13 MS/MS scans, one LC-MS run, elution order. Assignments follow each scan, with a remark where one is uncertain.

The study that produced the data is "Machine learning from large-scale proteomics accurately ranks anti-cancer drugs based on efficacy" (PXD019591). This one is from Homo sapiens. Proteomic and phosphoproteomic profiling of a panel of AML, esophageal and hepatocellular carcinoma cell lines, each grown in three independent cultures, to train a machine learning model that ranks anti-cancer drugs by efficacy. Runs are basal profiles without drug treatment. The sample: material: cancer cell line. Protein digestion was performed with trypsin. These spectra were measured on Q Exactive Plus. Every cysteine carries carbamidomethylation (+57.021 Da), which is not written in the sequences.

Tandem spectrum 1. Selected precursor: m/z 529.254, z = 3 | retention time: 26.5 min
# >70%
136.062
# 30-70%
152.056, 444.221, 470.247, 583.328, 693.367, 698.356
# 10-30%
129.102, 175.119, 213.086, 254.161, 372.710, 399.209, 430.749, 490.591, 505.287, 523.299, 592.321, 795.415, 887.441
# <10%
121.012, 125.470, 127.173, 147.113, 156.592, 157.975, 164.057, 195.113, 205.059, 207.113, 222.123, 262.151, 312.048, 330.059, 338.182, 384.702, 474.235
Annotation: no assignments
Leading candidate: no confident match

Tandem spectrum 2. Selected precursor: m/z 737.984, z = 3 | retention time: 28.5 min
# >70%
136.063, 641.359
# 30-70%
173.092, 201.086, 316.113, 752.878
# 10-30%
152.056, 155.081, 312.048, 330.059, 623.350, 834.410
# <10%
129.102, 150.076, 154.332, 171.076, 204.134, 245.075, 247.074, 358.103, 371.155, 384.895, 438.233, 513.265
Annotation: 204.134 -> y2+ | 641.359 -> y6+ | 201.086 -> b2+ | 316.113 -> b3+ | 129.102 -> y1-H2O+ | 623.350 -> y6-H2O+ | 752.878 -> y15-H3PO4++ | 834.410 -> y16-H3PO4++ | 173.092 -> a2+ | 245.075 -> internal ED | 247.074 -> internal DM | 438.233 -> internal PPKD
Leading candidate: AEDMYSAQSHQAAT(+79.97)PPKDGK - likely, 75% or AEDMYS(+79.97)AQSHQAATPPKDGK - unlikely, 10% or AEDMYSAQS(+79.97)HQAATPPKDGK - unlikely, 5%
Positional isomers that this scan does not fully resolve.

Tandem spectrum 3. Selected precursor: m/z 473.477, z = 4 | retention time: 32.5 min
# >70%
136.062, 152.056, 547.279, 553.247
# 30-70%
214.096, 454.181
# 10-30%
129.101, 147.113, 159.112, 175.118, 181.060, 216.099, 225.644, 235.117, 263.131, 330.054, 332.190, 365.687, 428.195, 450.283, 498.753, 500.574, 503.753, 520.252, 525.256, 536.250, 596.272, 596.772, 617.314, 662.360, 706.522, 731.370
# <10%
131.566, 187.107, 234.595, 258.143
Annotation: 175.118 -> y1+ | 450.283 -> y3+ | 225.644 -> y3++ | 662.360 -> y5+ | 596.272 -> y9++ | 187.107 -> b2+ | 498.753 -> y8-H3PO4++ | 547.279 -> y9-H3PO4++ | 159.112 -> a2+
Leading candidate: VSQSALNPHQS(+79.97)PDFKR - probable, 90%

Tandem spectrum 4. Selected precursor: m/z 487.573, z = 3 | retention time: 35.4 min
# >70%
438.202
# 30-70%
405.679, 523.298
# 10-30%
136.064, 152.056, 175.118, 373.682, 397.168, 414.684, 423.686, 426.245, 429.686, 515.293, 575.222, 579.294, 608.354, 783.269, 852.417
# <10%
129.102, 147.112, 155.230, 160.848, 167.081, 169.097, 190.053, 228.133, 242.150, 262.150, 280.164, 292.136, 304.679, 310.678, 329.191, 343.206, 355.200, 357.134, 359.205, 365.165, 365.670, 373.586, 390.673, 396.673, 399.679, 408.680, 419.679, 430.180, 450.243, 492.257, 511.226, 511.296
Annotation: 175.118 -> y1+ | 343.206 -> y3+ | 511.296 -> y5+ | 608.354 -> y6+ | 304.679 -> y6++ | 450.243 -> y9++ | 167.081 -> b2-H3PO4+
Leading candidate: S(+79.97)PSPLPGHPPAPAR - likely, 70% or SPS(+79.97)PLPGHPPAPAR - unlikely, 15%
Positional isomers that this scan does not fully resolve.

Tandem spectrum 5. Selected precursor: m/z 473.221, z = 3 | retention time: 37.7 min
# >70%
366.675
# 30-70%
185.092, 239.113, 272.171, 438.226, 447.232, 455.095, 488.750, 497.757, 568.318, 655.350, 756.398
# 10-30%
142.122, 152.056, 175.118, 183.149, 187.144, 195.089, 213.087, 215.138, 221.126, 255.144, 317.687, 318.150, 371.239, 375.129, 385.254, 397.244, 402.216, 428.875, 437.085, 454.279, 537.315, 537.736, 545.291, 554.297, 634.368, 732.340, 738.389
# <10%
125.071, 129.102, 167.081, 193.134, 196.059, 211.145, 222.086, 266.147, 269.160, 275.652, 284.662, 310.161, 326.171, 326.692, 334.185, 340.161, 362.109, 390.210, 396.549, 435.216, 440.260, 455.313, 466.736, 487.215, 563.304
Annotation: 175.118 -> y1+ | 272.171 -> y2+ | 385.254 -> y3+ | 193.134 -> y3++ | 213.087 -> b2+ | 326.171 -> b3+ | 255.144 -> y2-NH3+ | 454.279 -> y4-H3PO4+ | 568.318 -> y5-H3PO4+ | 284.662 -> y5-H3PO4++ | 655.350 -> y6-H3PO4+ | 756.398 -> y7-H3PO4+ | 447.232 -> y8-H3PO4++ | 487.215 -> y8-H2O++ | 497.757 -> y9-H3PO4++ | 537.736 -> y9-H2O++ | 554.297 -> y10-H3PO4++ | 185.092 -> a2+ | 183.149 -> internal PL-CO | 187.144 -> internal LT-CO | 211.145 -> internal PL | 215.138 -> internal LT | 239.113 -> internal TH | 340.161 -> internal THT
Leading candidate: DPLTHTSNS(+79.97)LPR - confident, 98%

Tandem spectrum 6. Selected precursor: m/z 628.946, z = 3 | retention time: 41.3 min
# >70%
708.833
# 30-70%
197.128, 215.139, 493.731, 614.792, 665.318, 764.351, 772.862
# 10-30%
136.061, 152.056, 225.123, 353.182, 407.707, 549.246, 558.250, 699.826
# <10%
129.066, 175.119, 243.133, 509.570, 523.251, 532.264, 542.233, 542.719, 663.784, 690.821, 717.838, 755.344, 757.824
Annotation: 175.119 -> y1+ | 532.264 -> y4+ | 542.719 -> y9++ | 663.784 -> y11++ | 757.824 -> y13++ | 243.133 -> b2+ | 407.707 -> y7-H3PO4++ | 493.731 -> y9-H3PO4++ | 558.250 -> y10-H3PO4++ | 614.792 -> y11-H3PO4++ | 665.318 -> y12-H3PO4++ | 708.833 -> y13-H3PO4++ | 772.862 -> y14-H3PO4++ | 225.123 -> b2-H2O+ | 353.182 -> b3-H2O+ | 215.139 -> a2+
Leading candidate: EIQSTLEGDRGS(+79.97)GNWR - confident, 99%

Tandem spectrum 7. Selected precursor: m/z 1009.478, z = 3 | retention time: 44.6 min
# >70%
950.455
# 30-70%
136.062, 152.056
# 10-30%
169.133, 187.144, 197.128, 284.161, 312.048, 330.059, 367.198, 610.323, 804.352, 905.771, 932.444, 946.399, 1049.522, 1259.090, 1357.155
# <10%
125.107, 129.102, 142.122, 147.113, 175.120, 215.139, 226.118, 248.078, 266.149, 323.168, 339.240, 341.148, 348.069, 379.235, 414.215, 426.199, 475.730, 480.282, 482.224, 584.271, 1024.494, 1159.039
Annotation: 147.113 -> y1+ | 367.198 -> y3+ | 482.224 -> y4+ | 610.323 -> y5+ | 950.455 -> y8+ | 475.730 -> y8++ | 1049.522 -> y9+ | 1024.494 -> y18++ | 215.139 -> b2+ | 129.102 -> y1-H2O+ | 932.444 -> y8-H2O+ | 197.128 -> b2-H2O+ | 480.282 -> b5-H2O+ | 187.144 -> a2+ | 226.118 -> internal PQ | 266.149 -> internal PVS-H2O | 284.161 -> internal PVS | 339.240 -> internal PIK | 341.148 -> internal PQD | 584.271 -> internal PQDKD
Leading candidate: LTPVSLSNS(+79.97)PIKGADCQEVPQDKDGYK - possible, 50% or LTPVS(+79.97)LSNSPIKGADCQEVPQDKDGYK - unlikely, 20% or LTPVSLS(+79.97)NSPIKGADCQEVPQDKDGYK - unlikely, 15%
Positional isomers that this scan does not fully resolve.

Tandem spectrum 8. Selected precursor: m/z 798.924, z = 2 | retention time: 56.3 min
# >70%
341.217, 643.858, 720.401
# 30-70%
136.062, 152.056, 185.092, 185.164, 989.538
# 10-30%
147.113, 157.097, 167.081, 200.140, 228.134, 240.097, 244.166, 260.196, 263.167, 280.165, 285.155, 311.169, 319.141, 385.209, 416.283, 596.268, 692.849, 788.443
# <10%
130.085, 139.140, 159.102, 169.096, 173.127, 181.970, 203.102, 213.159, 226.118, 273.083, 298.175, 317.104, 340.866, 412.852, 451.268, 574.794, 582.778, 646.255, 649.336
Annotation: 147.113 -> y1+ | 244.166 -> y2+ | 341.217 -> y3+ | 720.401 -> y7+ | 692.849 -> y13++ | 213.159 -> b2+ | 130.085 -> y1-NH3+ | 451.268 -> y4-H2O+ | 989.538 -> y10-H3PO4+ | 643.858 -> y13-H3PO4++ | 185.164 -> a2+ | 157.097 -> internal PS-CO | 167.081 -> internal PS-H2O | 185.092 -> internal PS | 226.118 -> internal PQ | 280.165 -> internal LPS-H2O | 298.175 -> internal LPS | 385.209 -> internal PSIS
Leading candidate: VLPSISLS(+79.97)PGPQPPK - possible, 55% or VLPSIS(+79.97)LSPGPQPPK - unlikely, 35%
Positional isomers that this scan does not fully resolve.

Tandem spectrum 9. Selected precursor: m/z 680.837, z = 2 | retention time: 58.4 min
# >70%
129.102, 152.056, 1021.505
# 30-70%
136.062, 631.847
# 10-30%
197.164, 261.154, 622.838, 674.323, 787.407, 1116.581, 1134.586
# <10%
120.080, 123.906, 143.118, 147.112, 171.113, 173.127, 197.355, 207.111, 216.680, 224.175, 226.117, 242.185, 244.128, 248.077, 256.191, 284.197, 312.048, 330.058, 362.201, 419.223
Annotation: 147.112 -> y1+ | 261.154 -> y2+ | 362.201 -> y3+ | 419.223 -> y4+ | 242.185 -> b2+ | 129.102 -> y1-H2O+ | 244.128 -> y2-NH3+ | 674.323 -> y6-H3PO4+ | 787.407 -> y7-H3PO4+ | 1021.505 -> y9-H3PO4+ | 1134.586 -> y10-H3PO4+ | 224.175 -> b2-H2O+ | 1116.581 -> b10-H3PO4+ | 631.847 -> precursor-H3PO4++ | 120.080 -> immonium F
Leading candidate: KLSFLS(+79.97)WGTNK - confident, 99%

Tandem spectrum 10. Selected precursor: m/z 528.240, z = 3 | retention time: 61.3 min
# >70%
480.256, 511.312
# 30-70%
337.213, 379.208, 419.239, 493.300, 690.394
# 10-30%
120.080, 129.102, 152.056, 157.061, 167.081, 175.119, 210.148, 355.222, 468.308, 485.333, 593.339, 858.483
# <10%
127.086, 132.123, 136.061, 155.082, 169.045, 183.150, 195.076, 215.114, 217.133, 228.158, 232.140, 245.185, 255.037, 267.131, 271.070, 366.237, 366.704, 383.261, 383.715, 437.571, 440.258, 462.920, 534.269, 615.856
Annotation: 175.119 -> y1+ | 232.140 -> y2+ | 379.208 -> y3+ | 480.256 -> y4+ | 593.339 -> y5+ | 690.394 -> y6+ | 255.037 -> b2+ | 215.114 -> y2-NH3+ | 858.483 -> y8-H3PO4+ | 534.269 -> y9-NH3++ | 615.856 -> y11-H3PO4++ | 157.061 -> b2-H3PO4+ | 120.080 -> immonium F
Leading candidate: SS(+79.97)PFKVS(+79.97)PLTFGR - likely, 80% or S(+79.97)SPFKVS(+79.97)PLTFGR - unlikely, 15%
Positional isomers that this scan does not fully resolve.

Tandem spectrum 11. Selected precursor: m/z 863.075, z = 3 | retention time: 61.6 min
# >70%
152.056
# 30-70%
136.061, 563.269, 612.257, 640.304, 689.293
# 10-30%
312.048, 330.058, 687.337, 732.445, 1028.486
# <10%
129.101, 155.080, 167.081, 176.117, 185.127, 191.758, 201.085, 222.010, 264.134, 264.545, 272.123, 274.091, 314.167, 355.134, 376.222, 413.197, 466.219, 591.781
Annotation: 563.269 -> y5+ | 612.257 -> y11++ | 689.293 -> y13++ | 185.127 -> b2+ | 314.167 -> b3+ | 466.219 -> y9-H3PO4++ | 1028.486 -> y10-H3PO4+ | 591.781 -> y12-H3PO4++ | 640.304 -> y13-H3PO4++ | 155.080 -> internal PG | 201.085 -> internal EA | 272.123 -> internal AAE
Leading candidate: ALEAELQLAAEAPGPPS(+79.97)PMASATER - possible, 40% or ALEAELQLAAEAPGPPSPMAS(+79.97)ATER - unlikely, 30% or ALEAELQLAAEAPGPPSPMASAT(+79.97)ER - unlikely, 15%
Positional isomers that this scan does not fully resolve.

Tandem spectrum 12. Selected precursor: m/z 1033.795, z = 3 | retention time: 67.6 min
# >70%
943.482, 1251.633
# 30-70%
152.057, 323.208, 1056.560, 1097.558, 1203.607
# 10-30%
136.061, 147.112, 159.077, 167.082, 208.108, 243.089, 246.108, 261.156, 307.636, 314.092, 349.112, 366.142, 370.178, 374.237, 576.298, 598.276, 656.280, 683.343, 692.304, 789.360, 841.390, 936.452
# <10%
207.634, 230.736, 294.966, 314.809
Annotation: 147.112 -> y1+ | 261.156 -> y2+ | 374.237 -> y3+ | 576.298 -> y5+ | 159.077 -> b2+ | 246.108 -> b3+ | 943.482 -> y9-H3PO4+ | 1056.560 -> y10-H3PO4+ | 936.452 -> y18-H3PO4++ | 1097.558 -> y21-H3PO4++ | 1251.633 -> y25-H3PO4++ | 323.208 -> internal PPK
Leading candidate: TGSSS(+79.97)PPGGPPKPGSQLDSMLGS(+79.97)LQSDLNK - likely, 75% or TGSS(+79.97)SPPGGPPKPGSQLDSMLGS(+79.97)LQSDLNK - unlikely, 10%
Positional isomers that this scan does not fully resolve.

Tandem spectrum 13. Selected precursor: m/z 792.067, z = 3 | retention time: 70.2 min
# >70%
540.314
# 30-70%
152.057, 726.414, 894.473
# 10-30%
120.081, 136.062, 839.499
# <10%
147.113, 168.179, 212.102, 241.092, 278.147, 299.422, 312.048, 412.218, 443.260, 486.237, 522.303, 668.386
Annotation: 147.113 -> y1+ | 443.260 -> y5+ | 540.314 -> y6+ | 726.414 -> y8+ | 839.499 -> y9+ | 486.237 -> b5-H3PO4+ | 894.473 -> b9-H3PO4+ | 212.102 -> internal PN | 120.081 -> immonium F
Leading candidate: MTLGT(+79.97)PPTLPNFNALSVPPAGAK - possible, 55% or MTLGTPPT(+79.97)LPNFNALSVPPAGAK - unlikely, 15% or MT(+79.97)LGTPPTLPNFNALSVPPAGAK - unlikely, 15%
Positional isomers that this scan does not fully resolve.